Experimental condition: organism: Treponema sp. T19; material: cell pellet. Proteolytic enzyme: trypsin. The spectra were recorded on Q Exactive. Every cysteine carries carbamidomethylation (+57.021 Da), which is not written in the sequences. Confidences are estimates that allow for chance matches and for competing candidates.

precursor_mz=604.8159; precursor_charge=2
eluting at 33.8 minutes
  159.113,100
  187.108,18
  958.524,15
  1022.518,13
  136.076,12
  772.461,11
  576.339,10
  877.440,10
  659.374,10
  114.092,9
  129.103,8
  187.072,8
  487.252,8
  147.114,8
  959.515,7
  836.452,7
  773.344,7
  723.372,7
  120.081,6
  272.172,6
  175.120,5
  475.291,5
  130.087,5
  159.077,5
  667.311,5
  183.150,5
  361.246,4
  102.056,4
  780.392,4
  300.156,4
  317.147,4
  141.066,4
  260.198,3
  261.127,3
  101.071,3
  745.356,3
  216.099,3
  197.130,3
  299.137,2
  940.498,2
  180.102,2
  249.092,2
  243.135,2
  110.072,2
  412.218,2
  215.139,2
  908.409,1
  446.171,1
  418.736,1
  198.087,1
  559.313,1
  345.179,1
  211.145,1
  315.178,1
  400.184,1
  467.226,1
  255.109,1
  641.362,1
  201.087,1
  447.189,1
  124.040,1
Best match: SVGELM[Oxidation]TNTLK
Probability: 99%
Elemental formula: C50H89N13O19S; Precursor mass error: +4.5 ppm; Matched intensity: 70%; Cleavages seen: 8 of 10
Assignments: 102.056: imm E, 129.103: y1-H2O, 130.087: y1-NH3, 147.114: y1, 159.077: internal GE-CO, 159.113: a2, 187.072: internal GE, 187.108: b2, 197.130: internal TL-H2O, 198.087: internal TN-H2O, 215.139: internal TL, 216.099: internal TN, 243.135: internal EL, 249.092: internal M[Oxidation]T, 260.198: y2, 261.127: internal LM[Oxidation], 299.137: internal TNT-H2O, 300.156: internal GEL, 317.147: internal TNT, 361.246: y3, 418.736: y7^2, 475.291: y4, 559.313: y5-NH3, 576.339: y5, 659.374: y6-CH4SO, 723.372: y6, 772.461: y7-CH4SO, 836.452: y7, 958.524: y9-CH4SO, 1022.518: y9